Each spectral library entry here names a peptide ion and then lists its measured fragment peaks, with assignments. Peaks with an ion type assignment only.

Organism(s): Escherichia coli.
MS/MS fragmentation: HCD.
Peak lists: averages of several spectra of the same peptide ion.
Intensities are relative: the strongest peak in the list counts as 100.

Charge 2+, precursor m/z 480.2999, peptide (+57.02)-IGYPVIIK
```
70.066 [3.48] P immonium
72.082 [2.18] V immonium
84.082 [3.04] K-17 immonium
86.098 [22.71] L/I immonium
129.103 [4.90] y1-18
130.088 [3.60] y1-17
136.077 [10.99] Y immonium
143.119 [100.00] a1
147.114 [9.39] y1
169.135 [4.66] int PV-28
197.130 [9.80] int PV
200.141 [4.82] a2
228.136 [21.78] b2
260.199 [7.04] y2
310.215 [13.16] int PVI
318.148 [3.20] int GYP
360.194 [2.89] int YPV
373.284 [7.12] y3
391.201 [3.45] b3
417.216 [5.45] int GYPV
423.298 [3.05] int PVII
473.280 [2.12] int YPVI
569.407 [18.69] y5
587.327 [1.97] b5
732.474 [4.51] y6
789.492 [12.67] y7
```
Reliability: very high